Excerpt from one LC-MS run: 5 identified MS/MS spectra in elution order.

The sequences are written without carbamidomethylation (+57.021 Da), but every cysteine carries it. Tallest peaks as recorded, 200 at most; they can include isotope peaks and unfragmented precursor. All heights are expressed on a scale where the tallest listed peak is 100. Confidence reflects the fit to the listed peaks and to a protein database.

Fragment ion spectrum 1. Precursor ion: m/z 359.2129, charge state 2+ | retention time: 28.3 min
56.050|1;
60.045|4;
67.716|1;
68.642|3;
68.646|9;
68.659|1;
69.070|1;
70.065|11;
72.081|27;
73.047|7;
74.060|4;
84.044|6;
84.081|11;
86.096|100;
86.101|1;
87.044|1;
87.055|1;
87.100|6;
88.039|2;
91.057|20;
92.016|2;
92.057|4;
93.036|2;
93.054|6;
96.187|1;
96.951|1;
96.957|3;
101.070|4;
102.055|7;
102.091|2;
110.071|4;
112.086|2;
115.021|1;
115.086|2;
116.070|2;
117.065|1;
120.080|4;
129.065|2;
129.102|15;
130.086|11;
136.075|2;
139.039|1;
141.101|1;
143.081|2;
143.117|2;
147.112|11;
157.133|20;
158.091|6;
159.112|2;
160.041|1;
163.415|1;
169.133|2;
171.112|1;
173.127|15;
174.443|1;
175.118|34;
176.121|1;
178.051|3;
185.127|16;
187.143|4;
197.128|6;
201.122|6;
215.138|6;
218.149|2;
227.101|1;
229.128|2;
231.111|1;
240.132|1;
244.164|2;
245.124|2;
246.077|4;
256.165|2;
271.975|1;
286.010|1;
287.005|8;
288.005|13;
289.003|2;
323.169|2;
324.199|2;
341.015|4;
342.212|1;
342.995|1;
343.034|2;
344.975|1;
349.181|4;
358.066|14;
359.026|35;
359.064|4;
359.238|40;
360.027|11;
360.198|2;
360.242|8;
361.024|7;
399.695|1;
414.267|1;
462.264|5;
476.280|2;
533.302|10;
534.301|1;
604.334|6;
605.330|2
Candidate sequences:
1. LAALSSR (confident, 98%)
Calculated mass: 716.4181 Da; Observed mass: 716.411 Da; Stretches of unproven order: none
Assignments: 60.045 (S immonium); 86.096 (L/I immonium); 112.086 (R-NH3 immonium); 157.133 (a2+); 158.091 (y1-NH3+); 175.118 (y1+); 176.121 (y1+ iso1); 185.127 (b2+); 245.124 (y2-NH3+); 256.165 (b3+); 349.181 (y3+); 462.264 (y4+); 533.302 (y5+); 534.301 (y5+ iso1); 604.334 (y6+)

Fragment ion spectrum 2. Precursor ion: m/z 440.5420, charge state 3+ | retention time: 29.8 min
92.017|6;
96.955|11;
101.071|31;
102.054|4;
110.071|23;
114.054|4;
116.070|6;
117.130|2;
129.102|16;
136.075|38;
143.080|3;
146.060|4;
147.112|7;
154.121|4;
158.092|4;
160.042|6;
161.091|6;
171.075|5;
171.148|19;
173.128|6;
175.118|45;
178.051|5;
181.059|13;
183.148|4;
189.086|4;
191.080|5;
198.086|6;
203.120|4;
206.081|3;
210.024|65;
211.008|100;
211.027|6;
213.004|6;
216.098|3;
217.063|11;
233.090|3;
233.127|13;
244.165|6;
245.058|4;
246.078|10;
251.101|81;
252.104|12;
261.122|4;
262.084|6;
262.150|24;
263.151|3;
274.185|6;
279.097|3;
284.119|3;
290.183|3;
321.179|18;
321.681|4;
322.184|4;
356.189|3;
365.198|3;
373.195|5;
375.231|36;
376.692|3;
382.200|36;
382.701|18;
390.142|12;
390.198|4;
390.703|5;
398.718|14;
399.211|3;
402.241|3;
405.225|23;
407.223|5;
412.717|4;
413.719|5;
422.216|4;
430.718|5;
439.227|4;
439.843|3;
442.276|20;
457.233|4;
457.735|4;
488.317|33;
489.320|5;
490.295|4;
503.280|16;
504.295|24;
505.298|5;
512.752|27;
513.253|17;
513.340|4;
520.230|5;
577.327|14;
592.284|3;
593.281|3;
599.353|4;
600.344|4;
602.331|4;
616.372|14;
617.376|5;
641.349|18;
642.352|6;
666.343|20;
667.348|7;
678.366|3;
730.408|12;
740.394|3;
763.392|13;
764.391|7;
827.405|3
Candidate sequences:
1. DYQSGQHVMVR (confident, 99%)
Calculated mass: 1318.6088 Da; Observed mass: 1318.604 Da; Stretches of unproven order: D1-Y2, G5-Q6
Assignments: 101.071 (Q immonium); 110.071 (H immonium); 136.075 (Y immonium); 158.092 (y1-NH3+); 175.118 (y1+); 203.120 (y3++); 251.101 (a2+); 252.104 (a2+ iso1); 274.185 (y2+); 279.097 (b2+); 321.179 (y5++); 321.681 (y5++ iso1); 376.692 (y6-NH3++); 405.225 (y3+); 413.719 (y7++); 457.233 (y8++); 457.735 (y8++ iso1); 504.295 (y4+); 505.298 (y4+ iso1); 512.752 (y9-NH3++); 513.253 (y9-NH3++ iso1); 641.349 (y5+); 642.352 (y5+ iso1)
Likely also present: M(ox)NQLLSR/2 at m/z 439.23, with 262.084 (b2+); 262.150 (y2+); 375.231 (y3+); 390.142 (b3+); 488.317 (y4+); 616.372 (y5+)

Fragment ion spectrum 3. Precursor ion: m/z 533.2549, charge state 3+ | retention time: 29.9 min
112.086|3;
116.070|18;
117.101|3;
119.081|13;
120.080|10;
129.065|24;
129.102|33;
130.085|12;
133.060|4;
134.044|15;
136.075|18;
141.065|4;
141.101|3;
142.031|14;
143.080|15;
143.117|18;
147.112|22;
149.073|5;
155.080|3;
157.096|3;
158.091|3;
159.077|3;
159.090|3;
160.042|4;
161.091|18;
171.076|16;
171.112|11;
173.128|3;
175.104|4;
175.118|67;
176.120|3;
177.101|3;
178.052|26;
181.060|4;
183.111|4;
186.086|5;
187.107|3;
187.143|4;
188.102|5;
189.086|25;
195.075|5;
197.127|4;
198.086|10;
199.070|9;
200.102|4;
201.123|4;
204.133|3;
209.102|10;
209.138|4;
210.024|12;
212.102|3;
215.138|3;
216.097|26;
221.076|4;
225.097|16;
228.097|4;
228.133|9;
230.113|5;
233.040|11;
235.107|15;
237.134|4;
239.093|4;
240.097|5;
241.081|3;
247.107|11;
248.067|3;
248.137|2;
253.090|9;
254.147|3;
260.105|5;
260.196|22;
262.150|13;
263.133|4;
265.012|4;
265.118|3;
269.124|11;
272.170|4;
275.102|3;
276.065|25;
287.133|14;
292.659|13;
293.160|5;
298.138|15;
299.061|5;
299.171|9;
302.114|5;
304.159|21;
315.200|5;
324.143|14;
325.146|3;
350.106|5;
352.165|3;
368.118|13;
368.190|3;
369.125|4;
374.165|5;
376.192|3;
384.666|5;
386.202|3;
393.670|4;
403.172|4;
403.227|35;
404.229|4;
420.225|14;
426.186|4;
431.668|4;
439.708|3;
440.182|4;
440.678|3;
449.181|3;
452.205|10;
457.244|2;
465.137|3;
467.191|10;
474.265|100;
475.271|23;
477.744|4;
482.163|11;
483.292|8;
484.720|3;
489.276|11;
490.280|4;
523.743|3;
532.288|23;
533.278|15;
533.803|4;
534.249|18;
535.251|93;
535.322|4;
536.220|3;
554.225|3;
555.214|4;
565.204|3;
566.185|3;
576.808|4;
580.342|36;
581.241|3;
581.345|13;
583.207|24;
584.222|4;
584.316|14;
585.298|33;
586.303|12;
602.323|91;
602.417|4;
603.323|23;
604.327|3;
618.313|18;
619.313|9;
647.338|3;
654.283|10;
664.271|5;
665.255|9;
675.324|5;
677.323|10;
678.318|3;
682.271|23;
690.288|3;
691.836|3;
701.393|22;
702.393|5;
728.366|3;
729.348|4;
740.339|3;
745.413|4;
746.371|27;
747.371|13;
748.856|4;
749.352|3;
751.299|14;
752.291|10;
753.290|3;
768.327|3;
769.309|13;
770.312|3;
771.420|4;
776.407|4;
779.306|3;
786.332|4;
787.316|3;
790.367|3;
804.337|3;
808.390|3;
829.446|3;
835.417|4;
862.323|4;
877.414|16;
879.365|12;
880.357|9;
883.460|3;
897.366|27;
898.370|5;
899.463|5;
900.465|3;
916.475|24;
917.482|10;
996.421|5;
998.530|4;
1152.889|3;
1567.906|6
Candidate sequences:
1. TNDDHVSQVQAVER (confident, 99%)
Calculated mass: 1596.7492 Da; Observed mass: 1596.743 Da; Stretches of unproven order: none
Assignments: 112.086 (R-NH3 immonium); 143.117 (int(AV-CO)); 158.091 (y1-NH3+); 171.112 (int(AV)); 175.118 (y1+); 176.120 (y1+ iso1); 187.107 (int(VS)); 188.102 (a2+); 198.086 (b2-H2O+); 199.070 (b2-NH3+); 200.102 (int(QA)); 209.138 (int(HV-CO)); 216.097 (b2+); 225.097 (int(DH-CO)); 228.133 (int(QV)); 237.134 (int(HV)); 253.090 (int(DH)); 287.133 (y2-NH3+); 292.659 (y5-H2O++); 293.160 (y5-H2O++ iso1); 299.171 (int(VQA)); 304.159 (y2+); 368.118 (int(DDH)); 369.125 (int(DDH) iso1); 386.202 (y3-NH3+); 403.227 (y3+); 404.229 (y3+ iso1); 440.182 (b8-H2O++); 440.678 (b8-NH3++); 449.181 (b8++); 474.265 (y4+); 475.271 (y4+ iso1); 482.163 (int(NDDH)); 555.214 (a5+); 566.185 (b5-NH3+); 576.808 (y10++); 583.207 (b5+); 584.316 (y5-H2O+); 585.298 (y5-NH3+); 586.303 (y5-NH3+ iso1); 602.323 (y5+); 603.323 (y5+ iso1); 604.327 (y5+ iso2); 654.283 (a6+); 664.271 (b6-H2O+); 665.255 (b6-NH3+); 682.271 (b6+); 691.836 (y12++); 701.393 (y6+); 702.393 (y6+ iso1); 740.339 (y13-NH3++); 748.856 (y13++); 749.352 (y13++ iso1); 751.299 (b7-H2O+); 769.309 (b7+); 770.312 (b7+ iso1); 829.446 (y7+); 897.366 (b8+); 898.370 (b8+ iso1); 916.475 (y8+); 917.482 (y8+ iso1); 998.530 (y9-NH3+)
Likely also present: STMQELNSR/2 at m/z 533.25, with 189.086 (b2+); 262.150 (y2+); 376.192 (y3+); 489.276 (y4+); 618.313 (y5+); 746.371 (y6+); 877.414 (y7+)

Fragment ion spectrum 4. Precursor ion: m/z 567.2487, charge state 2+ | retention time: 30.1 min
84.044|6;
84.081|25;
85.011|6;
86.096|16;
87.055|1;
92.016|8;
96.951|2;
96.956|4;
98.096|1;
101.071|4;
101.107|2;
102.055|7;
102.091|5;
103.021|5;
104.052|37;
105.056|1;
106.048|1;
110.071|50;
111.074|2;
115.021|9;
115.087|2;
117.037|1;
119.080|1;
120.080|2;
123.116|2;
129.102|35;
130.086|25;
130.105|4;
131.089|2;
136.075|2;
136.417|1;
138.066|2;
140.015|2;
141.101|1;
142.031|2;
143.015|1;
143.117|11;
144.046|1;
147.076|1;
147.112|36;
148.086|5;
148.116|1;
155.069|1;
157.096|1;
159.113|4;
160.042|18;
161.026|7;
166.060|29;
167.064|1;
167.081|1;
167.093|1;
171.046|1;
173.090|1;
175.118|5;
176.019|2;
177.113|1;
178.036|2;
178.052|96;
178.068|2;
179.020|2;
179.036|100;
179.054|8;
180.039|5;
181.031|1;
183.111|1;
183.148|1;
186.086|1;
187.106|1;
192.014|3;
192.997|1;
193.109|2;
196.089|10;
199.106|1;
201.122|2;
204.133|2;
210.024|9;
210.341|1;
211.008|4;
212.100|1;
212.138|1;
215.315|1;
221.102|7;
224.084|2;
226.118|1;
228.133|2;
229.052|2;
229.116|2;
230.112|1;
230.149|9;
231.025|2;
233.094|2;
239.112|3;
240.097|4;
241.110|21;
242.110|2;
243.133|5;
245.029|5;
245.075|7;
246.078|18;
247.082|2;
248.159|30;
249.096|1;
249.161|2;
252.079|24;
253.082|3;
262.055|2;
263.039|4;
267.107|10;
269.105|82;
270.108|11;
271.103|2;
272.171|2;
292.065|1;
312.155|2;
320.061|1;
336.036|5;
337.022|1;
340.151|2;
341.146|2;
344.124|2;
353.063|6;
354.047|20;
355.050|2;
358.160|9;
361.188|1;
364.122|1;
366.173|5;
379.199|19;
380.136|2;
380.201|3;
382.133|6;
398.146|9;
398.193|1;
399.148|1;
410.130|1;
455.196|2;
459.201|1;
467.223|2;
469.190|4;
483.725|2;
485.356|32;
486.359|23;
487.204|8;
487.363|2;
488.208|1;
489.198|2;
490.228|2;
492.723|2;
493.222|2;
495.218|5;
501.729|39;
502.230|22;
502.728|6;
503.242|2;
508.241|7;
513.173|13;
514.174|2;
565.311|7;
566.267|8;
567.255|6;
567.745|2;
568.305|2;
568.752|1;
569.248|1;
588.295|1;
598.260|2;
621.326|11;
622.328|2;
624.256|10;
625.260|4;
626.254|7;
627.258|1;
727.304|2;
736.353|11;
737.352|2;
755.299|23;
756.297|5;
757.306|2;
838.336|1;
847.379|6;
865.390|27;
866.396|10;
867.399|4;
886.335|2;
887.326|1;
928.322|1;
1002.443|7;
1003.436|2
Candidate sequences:
1. MHEDIEMTK (confident, 99%)
Calculated mass: 1132.4893 Da; Observed mass: 1132.483 Da; Stretches of unproven order: none
Assignments: 84.044 (E-H2O immonium); 84.081 (K-NH3 immonium); 86.096 (L/I immonium); 101.107 (K immonium); 102.055 (E immonium); 104.052 (M immonium); 105.056 (M immonium iso1); 110.071 (H immonium); 111.074 (H immonium iso1); 129.102 (y1-H2O+); 130.086 (y1-NH3+); 130.105 (y1-H2O+ iso1); 131.089 (y1-NH3+ iso1); 147.112 (y1+); 148.116 (y1+ iso1); 201.122 (int(DI-CO)); 229.116 (int(DI)); 230.149 (y2-H2O+); 233.094 (int(MT)); 239.112 (int(HE-CO)); 241.110 (a2+); 243.133 (int(IE)); 245.075 (int(ED)); 248.159 (y2+); 249.096 (int(HE-H2O)); 249.161 (y2+ iso1); 267.107 (int(HE)); 269.105 (b2+); 270.108 (b2+ iso1); 358.160 (int(EDI)); 361.188 (y3-H2O+); 364.122 (int(HED-H2O)); 379.199 (y3+); 380.136 (b3-H2O+); 380.201 (y3+ iso1); 382.133 (int(HED)); 398.146 (b3+); 399.148 (b3+ iso1); 487.204 (int(EDIE)); 488.208 (int(EDIE) iso1); 489.198 (int(DIEM)); 490.228 (y4-H2O+); 492.723 (y8-H2O++); 493.222 (y8-H2O++ iso1); 495.218 (int(HEDI)); 501.729 (y8++); 502.230 (y8++ iso1); 502.728 (y8++ iso2); 508.241 (y4+); 513.173 (b4+); 514.174 (b4+ iso1); 598.260 (a5+); 621.326 (y5+); 622.328 (y5+ iso1); 626.254 (b5+); 627.258 (b5+ iso1); 727.304 (a6+); 736.353 (y6+); 737.352 (y6+ iso1); 755.299 (b6+); 756.297 (b6+ iso1); 757.306 (b6+ iso2); 847.379 (y7-H2O+); 865.390 (y7+); 866.396 (y7+ iso1); 867.399 (y7+ iso2); 886.335 (b7+); 1002.443 (y8+)

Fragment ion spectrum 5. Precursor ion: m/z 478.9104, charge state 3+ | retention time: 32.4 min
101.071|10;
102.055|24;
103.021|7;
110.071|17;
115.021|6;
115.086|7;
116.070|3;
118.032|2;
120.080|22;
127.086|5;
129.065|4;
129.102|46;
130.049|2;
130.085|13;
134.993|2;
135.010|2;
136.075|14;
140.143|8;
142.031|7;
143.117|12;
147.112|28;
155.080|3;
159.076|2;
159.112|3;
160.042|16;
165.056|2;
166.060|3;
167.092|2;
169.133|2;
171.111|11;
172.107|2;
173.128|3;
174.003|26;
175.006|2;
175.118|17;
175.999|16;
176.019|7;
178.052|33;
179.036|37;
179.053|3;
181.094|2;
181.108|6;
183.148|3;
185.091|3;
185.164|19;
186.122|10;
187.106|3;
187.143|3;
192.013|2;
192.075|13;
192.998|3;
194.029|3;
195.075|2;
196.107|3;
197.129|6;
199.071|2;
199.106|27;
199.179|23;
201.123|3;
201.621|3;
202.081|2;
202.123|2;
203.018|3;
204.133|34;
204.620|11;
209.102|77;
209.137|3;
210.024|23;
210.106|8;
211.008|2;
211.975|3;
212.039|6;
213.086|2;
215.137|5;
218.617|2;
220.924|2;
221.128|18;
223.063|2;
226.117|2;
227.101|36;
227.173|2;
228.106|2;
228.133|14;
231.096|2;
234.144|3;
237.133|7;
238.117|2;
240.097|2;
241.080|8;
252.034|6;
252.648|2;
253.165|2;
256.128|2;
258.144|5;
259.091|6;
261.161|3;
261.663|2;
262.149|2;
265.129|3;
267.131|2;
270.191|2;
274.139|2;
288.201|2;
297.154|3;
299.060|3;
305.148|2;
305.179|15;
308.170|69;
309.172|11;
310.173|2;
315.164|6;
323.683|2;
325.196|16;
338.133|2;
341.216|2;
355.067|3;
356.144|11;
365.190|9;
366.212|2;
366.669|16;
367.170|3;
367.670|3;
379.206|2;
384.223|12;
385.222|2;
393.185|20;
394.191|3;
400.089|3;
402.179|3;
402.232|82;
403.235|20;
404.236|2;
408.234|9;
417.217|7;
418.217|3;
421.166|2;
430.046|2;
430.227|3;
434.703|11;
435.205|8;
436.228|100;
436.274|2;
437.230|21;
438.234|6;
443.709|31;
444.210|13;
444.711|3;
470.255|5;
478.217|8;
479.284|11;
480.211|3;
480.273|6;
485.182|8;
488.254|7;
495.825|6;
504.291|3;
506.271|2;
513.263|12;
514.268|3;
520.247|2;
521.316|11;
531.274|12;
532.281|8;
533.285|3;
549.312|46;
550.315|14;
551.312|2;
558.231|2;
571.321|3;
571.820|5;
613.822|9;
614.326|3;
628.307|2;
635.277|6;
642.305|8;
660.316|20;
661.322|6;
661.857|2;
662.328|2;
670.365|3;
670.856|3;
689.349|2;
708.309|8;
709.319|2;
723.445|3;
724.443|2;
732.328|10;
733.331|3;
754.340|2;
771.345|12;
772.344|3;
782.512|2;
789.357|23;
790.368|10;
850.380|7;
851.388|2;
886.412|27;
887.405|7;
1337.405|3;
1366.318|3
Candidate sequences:
1. AHVQIPEEEPTGK (confident, 99%)
Calculated mass: 1433.7151 Da; Observed mass: 1433.709 Da; Stretches of unproven order: A1-H2
Assignments: 101.071 (Q immonium); 102.055 (E immonium); 110.071 (H immonium); 129.102 (y1-H2O+); 130.085 (y1-NH3+); 147.112 (y1+); 159.076 (int(TG)); 171.111 (int(PT-CO)); 181.094 (int(PT-H2O)); 181.108 (a2+); 186.122 (y2-H2O+); 187.106 (y2-NH3+); 199.106 (int(PT)); 201.621 (y4++); 204.133 (y2+); 209.102 (b2+); 209.137 (int(HV-CO)); 210.106 (b2+ iso1); 218.617 (b4++); 227.101 (int(PE)); 228.106 (int(PE) iso1); 228.133 (int(VQ)); 231.096 (int(EE-CO)); 237.133 (int(HV)); 238.117 (int(PTG-H2O)); 241.080 (int(EE-H2O)); 256.128 (int(PTG)); 259.091 (int(EE)); 305.179 (y3+); 308.170 (b3+); 309.172 (b3+ iso1); 310.173 (b3+ iso2); 323.683 (b6++); 338.133 (int(PEE-H2O)); 341.216 (int(VQI)); 356.144 (int(PEE)); 365.190 (int(HVQ)); 384.223 (y4-H2O+); 402.232 (y4+); 403.235 (y4+ iso1); 404.236 (y4+ iso2); 408.234 (a4+); 434.703 (y8-H2O++); 435.205 (y8-H2O++ iso1); 436.228 (b4+); 437.230 (b4+ iso1); 438.234 (b4+ iso2); 443.709 (y8++); 444.210 (y8++ iso1); 444.711 (y8++ iso2); 485.182 (int(PEEE)); 513.263 (y5-H2O+); 514.268 (y5-H2O+ iso1); 521.316 (a5+); 531.274 (y5+); 532.281 (y5+ iso1); 533.285 (y5+ iso2); 549.312 (b5+); 550.315 (b5+ iso1); 642.305 (y6-H2O+); 660.316 (y6+); 661.322 (y6+ iso1); 662.328 (y6+ iso2); 771.345 (y7-H2O+); 772.344 (y7-H2O+ iso1); 789.357 (y7+); 886.412 (y8+)

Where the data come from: Sample conditions: organism: Rattus norvegicus. Proteins were digested with trypsin. The measurements used Q Exactive as the mass spectrometer and HCD for fragmentation.